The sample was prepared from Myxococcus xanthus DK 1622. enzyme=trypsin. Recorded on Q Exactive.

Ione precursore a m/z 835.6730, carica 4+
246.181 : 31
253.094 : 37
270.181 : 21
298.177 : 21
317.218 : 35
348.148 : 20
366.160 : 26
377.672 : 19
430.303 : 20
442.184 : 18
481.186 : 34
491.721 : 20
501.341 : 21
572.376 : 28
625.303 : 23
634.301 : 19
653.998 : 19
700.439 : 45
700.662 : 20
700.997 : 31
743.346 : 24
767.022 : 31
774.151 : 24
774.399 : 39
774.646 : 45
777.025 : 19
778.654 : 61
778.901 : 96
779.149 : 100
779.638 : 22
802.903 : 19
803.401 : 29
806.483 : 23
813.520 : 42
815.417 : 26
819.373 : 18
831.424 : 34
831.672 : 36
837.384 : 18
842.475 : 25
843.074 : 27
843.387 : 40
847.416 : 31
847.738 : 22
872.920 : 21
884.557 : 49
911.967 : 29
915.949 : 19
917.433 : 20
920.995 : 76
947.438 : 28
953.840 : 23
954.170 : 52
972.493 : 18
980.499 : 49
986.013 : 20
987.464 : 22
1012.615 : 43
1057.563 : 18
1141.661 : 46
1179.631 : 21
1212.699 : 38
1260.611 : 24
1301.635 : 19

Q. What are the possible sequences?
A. MPHN[Deamidated]HQHVLATLHEADASHAEQAIQAALAVK (confidence 95%)

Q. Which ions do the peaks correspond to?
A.
y(2) 246.18
int(HN[Deamidated]) 253.09
y(3) 317.22
b(3)-H2O 348.15
b(3) 366.16
y(4) 430.30
b(7)++ 442.18
b(4) 481.19
b(8)++ 491.72
y(5) 501.34
y(6) 572.38
b(11)-H2O++ 625.30
b(11)++ 634.30
y(19)+++ 654.00
y(7) 700.44
y(29)++++ 778.65
y(29)++++ iso1 778.90
y(29)++++ iso2 779.15
y(8) 813.52
b(22)+++ 819.37
precursor-NH3++++ 831.42
precursor-NH3++++ iso1 831.67
y(9) 884.56
y(18)++ 911.97
y(27)+++ 953.84
y(27)+++ iso1 954.17
y(19)++ 980.50
b(18)-NH3++ 987.46
y(10) 1012.62
y(11) 1141.66
y(23)++ 1179.63
y(12) 1212.70